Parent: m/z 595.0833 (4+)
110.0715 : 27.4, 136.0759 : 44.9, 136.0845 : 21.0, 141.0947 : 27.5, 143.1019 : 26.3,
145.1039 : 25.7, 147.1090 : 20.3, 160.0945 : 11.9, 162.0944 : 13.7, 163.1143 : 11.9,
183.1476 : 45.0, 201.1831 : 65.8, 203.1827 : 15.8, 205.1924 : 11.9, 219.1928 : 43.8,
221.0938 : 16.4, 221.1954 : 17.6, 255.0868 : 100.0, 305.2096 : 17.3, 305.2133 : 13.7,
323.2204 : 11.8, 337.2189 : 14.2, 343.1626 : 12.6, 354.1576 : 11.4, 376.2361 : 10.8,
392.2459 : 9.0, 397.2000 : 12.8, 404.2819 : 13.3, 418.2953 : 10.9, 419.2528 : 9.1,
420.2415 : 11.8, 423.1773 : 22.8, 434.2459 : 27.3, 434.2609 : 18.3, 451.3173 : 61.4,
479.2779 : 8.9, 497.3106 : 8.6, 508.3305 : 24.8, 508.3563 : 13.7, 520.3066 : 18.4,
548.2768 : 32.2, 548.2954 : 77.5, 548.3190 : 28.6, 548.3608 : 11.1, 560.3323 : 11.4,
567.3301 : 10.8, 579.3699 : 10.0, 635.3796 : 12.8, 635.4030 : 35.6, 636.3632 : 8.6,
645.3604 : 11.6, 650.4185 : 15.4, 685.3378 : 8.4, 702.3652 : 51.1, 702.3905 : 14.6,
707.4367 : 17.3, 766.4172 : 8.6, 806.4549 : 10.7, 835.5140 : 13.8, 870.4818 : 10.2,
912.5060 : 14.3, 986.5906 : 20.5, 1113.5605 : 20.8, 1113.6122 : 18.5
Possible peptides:
1. (+304.21)-ENPGPISGGLAPIYGAAGK(+304.21) - 99%
Modified residues: an iTRAQ 8-plex tag on the N-terminus and an iTRAQ 8-plex tag on K19
Matched intensity: 29%
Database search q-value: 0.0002
Protein match: Sphingosine-1-phosphate lyase (Ahy_A04g017242, A0A445DAH1)
Residues: 545-563
Species: Arachis hypogaea
Neutral mass: 2376.304 Da
Order taken from the database: P5-I6, S7-I13
Peak labels:
110.0715 : 27.4 n/a, 136.0759 : 44.9 Imm-Y, 136.0845 : 21.0 n/a, 141.0947 : 27.5 n/a, 143.1019 : 26.3 n/a,
145.1039 : 25.7 n/a, 147.1090 : 20.3 n/a, 160.0945 : 11.9 n/a, 162.0944 : 13.7 n/a, 163.1143 : 11.9 n/a,
183.1476 : 45.0 n/a, 201.1831 : 65.8 n/a, 203.1827 : 15.8 n/a, 205.1924 : 11.9 n/a, 219.1928 : 43.8 n/a,
221.0938 : 16.4 n/a, 221.1954 : 17.6 n/a, 255.0868 : 100.0 n/a, 305.2096 : 17.3 n/a, 305.2133 : 13.7 cleaved tag,
323.2204 : 11.8 n/a, 337.2189 : 14.2 n/a, 343.1626 : 12.6 n/a, 354.1576 : 11.4 n/a, 376.2361 : 10.8 n/a,
392.2459 : 9.0 n/a, 397.2000 : 12.8 n/a, 404.2819 : 13.3 n/a, 418.2953 : 10.9 n/a, 419.2528 : 9.1 n/a,
420.2415 : 11.8 n/a, 423.1773 : 22.8 n/a, 434.2459 : 27.3 n/a, 434.2609 : 18.3 b(1), 451.3173 : 61.4 y(1),
479.2779 : 8.9 n/a, 497.3106 : 8.6 n/a, 508.3305 : 24.8 y(2), 508.3563 : 13.7 n/a, 520.3066 : 18.4 a(2),
548.2768 : 32.2 n/a, 548.2954 : 77.5 b(2), 548.3190 : 28.6 n/a, 548.3608 : 11.1 n/a, 560.3323 : 11.4 n/a,
567.3301 : 10.8 n/a, 579.3699 : 10.0 y(3), 635.3796 : 12.8 n/a, 635.4030 : 35.6 n/a, 636.3632 : 8.6 n/a,
645.3604 : 11.6 b(3), 650.4185 : 15.4 y(4), 685.3378 : 8.4 b(4)-NH3, 702.3652 : 51.1 b(4), 702.3905 : 14.6 n/a,
707.4367 : 17.3 y(5), 766.4172 : 8.6 n/a, 806.4549 : 10.7 n/a, 835.5140 : 13.8 n/a, 870.4818 : 10.2 y(6),
912.5060 : 14.3 b(6), 986.5906 : 20.5 n/a, 1113.5605 : 20.8 n/a, 1113.6122 : 18.5 n/a

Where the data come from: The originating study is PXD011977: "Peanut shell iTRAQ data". Species: Arachis hypogaea. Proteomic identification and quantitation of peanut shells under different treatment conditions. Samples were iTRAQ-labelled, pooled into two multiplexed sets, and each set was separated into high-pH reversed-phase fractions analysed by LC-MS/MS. The sample: run type: fraction series; material: shell; extract: high-pH reversed-phase peptide fraction; itraq channels: mixed treatment conditions. Proteolysis: trypsin. The instrument used was TripleTOF 5600.